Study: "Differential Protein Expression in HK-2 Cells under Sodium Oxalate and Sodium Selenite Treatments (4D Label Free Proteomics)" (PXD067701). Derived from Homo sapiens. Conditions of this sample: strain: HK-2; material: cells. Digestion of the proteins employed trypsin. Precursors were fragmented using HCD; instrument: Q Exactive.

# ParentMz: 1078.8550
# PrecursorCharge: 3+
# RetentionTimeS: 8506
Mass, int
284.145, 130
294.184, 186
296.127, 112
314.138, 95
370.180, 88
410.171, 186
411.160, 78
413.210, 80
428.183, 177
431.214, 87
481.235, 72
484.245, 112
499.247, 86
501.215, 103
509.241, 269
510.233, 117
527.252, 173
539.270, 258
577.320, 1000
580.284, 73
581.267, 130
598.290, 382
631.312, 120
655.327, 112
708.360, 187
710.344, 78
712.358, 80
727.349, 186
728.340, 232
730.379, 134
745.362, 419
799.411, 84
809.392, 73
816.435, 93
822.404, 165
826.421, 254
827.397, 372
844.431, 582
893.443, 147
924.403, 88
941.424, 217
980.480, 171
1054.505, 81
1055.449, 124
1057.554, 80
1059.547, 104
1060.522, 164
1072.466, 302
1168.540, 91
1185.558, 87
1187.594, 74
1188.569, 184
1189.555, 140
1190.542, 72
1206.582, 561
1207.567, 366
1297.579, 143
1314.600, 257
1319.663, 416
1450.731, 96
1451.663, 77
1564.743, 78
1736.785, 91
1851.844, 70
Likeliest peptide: NPDTVAFVPISGWNGDNMLEPSANMPWFK (confidence 0.99)
Error: +14.9 ppm
Bonds covered: 16 of 28
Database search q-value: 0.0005
Fragment matches:
- 577.32: y4
- 844.43: b8
- 1206.58: y10
- 745.36: b7
- 1319.66: y11
- 598.29: b6
- 827.40: b8-NH3
- 509.24: b5-H2O
- 539.27: y9 2+
- 826.42: b8-H2O
- 728.34: b7-NH3
- 708.36: y5
- 410.17: b4-H2O
- 294.18: y2
- 727.35: b7-H2O
- 1188.57: y10-H2O
- 428.18: b4
- 527.25: b5
- 980.48: y8
- 822.40: y6
- 893.44: y7
- 1189.56: y10-NH3
- 284.15: int(PW)
- 581.27: b6-NH3
- 631.31: int(PDTVAF)
- 296.13: int(PDT-H2O)
- 484.25: int(PDTVA)
- 655.33: int(PISGWN)
- 501.22: int(PSANM)
- 314.14: int(PDT)
- 816.44: a8
- 1736.79: y15
- 431.21: int(PWF)
- 413.21: int(PDTV)
- 411.16: b4-NH3
- 1564.74: y13
- 580.28: b6-H2O